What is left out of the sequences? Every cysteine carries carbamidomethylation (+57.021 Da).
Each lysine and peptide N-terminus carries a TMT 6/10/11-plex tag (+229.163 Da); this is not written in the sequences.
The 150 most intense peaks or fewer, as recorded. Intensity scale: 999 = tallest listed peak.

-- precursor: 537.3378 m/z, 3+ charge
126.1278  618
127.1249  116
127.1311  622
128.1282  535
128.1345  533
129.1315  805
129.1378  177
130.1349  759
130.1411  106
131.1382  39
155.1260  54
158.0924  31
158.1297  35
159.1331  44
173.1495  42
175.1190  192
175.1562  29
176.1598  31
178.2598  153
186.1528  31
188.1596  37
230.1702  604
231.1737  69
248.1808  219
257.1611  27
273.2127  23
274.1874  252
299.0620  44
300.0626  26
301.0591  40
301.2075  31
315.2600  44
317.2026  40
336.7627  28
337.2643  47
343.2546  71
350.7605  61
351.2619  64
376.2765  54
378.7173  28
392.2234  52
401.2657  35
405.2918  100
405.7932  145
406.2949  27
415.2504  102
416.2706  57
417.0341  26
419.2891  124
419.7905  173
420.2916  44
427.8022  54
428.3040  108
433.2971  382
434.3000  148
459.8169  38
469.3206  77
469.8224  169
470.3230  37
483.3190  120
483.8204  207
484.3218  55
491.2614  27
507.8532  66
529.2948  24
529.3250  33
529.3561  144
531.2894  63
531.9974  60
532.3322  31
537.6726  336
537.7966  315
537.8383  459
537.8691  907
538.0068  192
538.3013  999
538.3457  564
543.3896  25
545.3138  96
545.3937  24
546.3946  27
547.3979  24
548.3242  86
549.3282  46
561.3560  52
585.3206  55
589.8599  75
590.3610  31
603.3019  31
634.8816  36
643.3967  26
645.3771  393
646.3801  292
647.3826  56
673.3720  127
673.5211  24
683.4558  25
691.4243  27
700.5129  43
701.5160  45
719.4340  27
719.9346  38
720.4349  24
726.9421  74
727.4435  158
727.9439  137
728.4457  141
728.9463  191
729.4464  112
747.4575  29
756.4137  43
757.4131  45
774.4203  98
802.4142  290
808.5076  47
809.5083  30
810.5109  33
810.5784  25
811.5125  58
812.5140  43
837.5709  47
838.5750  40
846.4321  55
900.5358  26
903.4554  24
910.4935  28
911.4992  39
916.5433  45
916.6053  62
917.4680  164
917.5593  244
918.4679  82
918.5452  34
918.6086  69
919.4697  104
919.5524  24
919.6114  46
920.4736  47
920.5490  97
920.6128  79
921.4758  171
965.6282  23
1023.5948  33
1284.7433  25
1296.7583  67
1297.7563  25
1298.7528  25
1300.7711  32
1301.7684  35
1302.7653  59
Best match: LKHQPDGK 0.99
Mods: only the fixed ones
Molecular formula: C64[13C]12H127N16[15N]3O18
Calculated mass: 1608.9920 Da
Precursor error: -0.3 ppm
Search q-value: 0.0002
Measured neutral mass: 1608.992 Da
Residues whose order the peaks leave open: none
What each peak is: 126.13 reporter; 127.12 reporter; 127.13 reporter; 128.13 reporter; 128.13 reporter; 129.13 reporter; 129.14 reporter; 130.13 reporter; 130.14 reporter; 131.14 reporter; 230.17 intact tag; 231.17 intact tag isotope; 315.26 a1+; 343.25 b1+; 350.76 b2++; 376.28 y1+; 416.27 y2-NH3+; 419.29 b3++; 433.30 y2+; 434.30 y2+ isotope; 483.32 b4++; 548.32 y3+; 549.33 y3+ isotope; 645.38 y4+; 646.38 y4+ isotope; 647.38 y4+ 2nd isotope; 700.51 b2+; 756.41 y5-NH3+; 837.57 b3+; 838.58 b3+ isotope; 910.49 y6+; 965.63 b4+

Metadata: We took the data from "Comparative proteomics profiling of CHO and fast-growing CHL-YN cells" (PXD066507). Sample organism: Cricetulus griseus. RIPA lysis, DTT/iodoacetamide, SP3 cleanup, on-bead trypsin digestion, TMT10plex labelling, pooling, basic reversed-phase fractionation into 24 fractions; nanoLC C18 90 min gradient, Orbitrap Fusion Lumos, data-dependent top-15 HCD MS2. Sample details: tmt channels: CHO-K1-IgG cells, CHL-YN-IgG cells, lung tissue (triplicates); fraction: 24. The digestion used trypsin. Instrument: Orbitrap Fusion Lumos (fragmentation by HCD).